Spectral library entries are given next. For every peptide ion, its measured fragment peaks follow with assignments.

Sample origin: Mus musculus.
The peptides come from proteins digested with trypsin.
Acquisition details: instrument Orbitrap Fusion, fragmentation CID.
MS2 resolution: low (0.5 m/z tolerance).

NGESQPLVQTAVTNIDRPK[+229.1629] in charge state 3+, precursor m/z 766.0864
<pre>
284.2; 11
301.3; 46 b3
371.4; 15
388.5; 14
464.2; 15
481.2; 26
482.2; 17
498.3; 34 b5-18
499.2; 33
500.2; 10
516.3; 56 b5
537.1; 32 y7(2+)
586.6; 18
594.6; 43 y14(3+)
621.9; 11
631.3; 11
637.2; 13
672.7; 47 y10(2+)
709.4; 16
728.3; 40
736.4; 62
737.1; 69
748.2; 15
749.1; 16
754.7; 73
785.8; 21
786.5; 37
808.5; 13
825.5; 16
842.8; 27 y13(2+)
882.4; 18
891.4; 1000 y14(2+)
955.2; 80 y15(2+)
956.0; 30
990.3; 11
998.9; 296 y16(2+)
</pre>
Reliability: 99%

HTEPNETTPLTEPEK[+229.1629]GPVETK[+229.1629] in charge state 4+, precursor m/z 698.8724
<pre>
402.0; 25 y5(2+)
438.0; 26
441.4; 21
447.2; 144 b4-18
477.5; 24 y2
482.0; 271
524.9; 23 y10(3+)
558.7; 72
561.1; 36
602.6; 37
606.4; 22 y3
611.8; 66
622.8; 95 y13-18(3+) or y13-17(3+)
627.9; 20
628.7; 492 y13(3+)
645.6; 46
658.3; 87
662.3; 39 y14(3+)
664.9; 19
667.2; 448 b12-18(2+) or b12-17(2+)
676.3; 244 b12(2+)
683.7; 55
685.9; 23
690.2; 150 b6-18
713.6; 26
722.3; 1000 y9(2+)
730.1; 30
772.9; 20
786.9; 113 y10(2+)
806.5; 21
837.4; 108 y11(2+)
859.4; 20 y6
910.3; 135 b8
911.6; 86
933.7; 33
942.5; 246 y13(2+)
967.9; 24
996.2; 22 b16(2+)
1350.4; 23
1351.4; 23
</pre>
Reliability: 99%

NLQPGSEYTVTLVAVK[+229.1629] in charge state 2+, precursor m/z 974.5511
<pre>
356.3; 95 b3
376.4; 229 y1
475.4; 145 y2
505.4; 88
546.5; 341 y3
547.5; 54 y3 iso1
645.5; 239 y4
738.7; 39
758.5; 79 y5
788.1; 65 y13-18(2+)
797.1; 1000 y13(2+)
809.5; 64
835.1; 88
852.1; 97 y14-18(2+)
859.6; 245 y6
861.0; 333 y14(2+)
953.6; 63
956.2; 120
958.1; 48
958.8; 56 y7
964.9; 47
965.5; 72 parent-18(2+)
1059.5; 41 y8
1060.6; 43
1089.4; 70 b10
1222.6; 106 y9
1292.5; 125
1293.5; 77
1303.5; 66 b12
1384.6; 42 b13-18
1385.5; 41
1402.5; 127 b13
1403.5; 84 b13 iso1
1473.6; 53 b14
1474.6; 44 b14 iso1
1572.6; 112 b15
1573.6; 90 b15 iso1
1592.7; 633 y13
1593.7; 397 y13 iso1
1594.6; 53
</pre>
Reliability: 99%